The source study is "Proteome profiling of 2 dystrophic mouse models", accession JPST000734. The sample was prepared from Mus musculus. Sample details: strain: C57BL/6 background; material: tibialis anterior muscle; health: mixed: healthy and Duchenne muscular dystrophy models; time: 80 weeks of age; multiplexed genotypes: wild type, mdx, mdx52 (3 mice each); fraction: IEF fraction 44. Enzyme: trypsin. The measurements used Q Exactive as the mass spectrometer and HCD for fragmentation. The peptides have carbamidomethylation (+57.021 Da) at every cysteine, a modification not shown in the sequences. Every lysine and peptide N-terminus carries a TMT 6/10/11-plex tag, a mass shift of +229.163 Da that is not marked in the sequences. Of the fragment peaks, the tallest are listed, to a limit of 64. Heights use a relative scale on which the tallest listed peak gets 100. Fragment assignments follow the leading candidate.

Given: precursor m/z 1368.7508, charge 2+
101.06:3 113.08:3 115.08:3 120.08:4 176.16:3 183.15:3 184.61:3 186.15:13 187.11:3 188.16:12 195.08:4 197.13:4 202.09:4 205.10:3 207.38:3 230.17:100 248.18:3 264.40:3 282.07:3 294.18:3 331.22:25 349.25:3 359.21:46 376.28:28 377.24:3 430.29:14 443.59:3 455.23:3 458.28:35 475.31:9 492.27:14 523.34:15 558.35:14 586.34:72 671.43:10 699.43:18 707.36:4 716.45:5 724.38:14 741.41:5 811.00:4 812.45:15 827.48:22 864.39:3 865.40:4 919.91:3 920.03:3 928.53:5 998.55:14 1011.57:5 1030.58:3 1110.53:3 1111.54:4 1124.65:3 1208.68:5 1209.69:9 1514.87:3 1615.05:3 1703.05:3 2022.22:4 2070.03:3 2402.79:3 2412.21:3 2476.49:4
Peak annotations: 230.17 intact tag, 586.34 b_3, 359.21 b_1, 458.28 b_2, 376.28 y_1, 331.22 a_1, 827.48 b_5, 699.43 b_4, 812.45 y_4, 523.34 y_2, 998.55 y_6, 558.35 a_3, 430.29 a_2, 724.38 y_3-NH3, 671.43 a_4, 928.53 b_6, 741.41 y_3, 1011.57 b_7-H2O, 1208.68 y_8, 120.08 imm F, 1124.65 b_8-H2O, 187.11 int(SV)
Top hit: EVQLQTTIEGAEPISVAW(+31.99)FK
Reliability: probable
Runners-up: -
Mods: dioxidation on W18; Molecular formula: C119[13C]8H200N26[15N]2O38; Monoisotopic mass: 2735.4787 Da; Error: +3.0 ppm; Backbone bonds with an ion: 12 of 19; Source protein: Titin (Ttn, A2ASS6); Protein positions: 8396-8415; Protein's organism: Mus musculus; Measured neutral mass: 2735.487 Da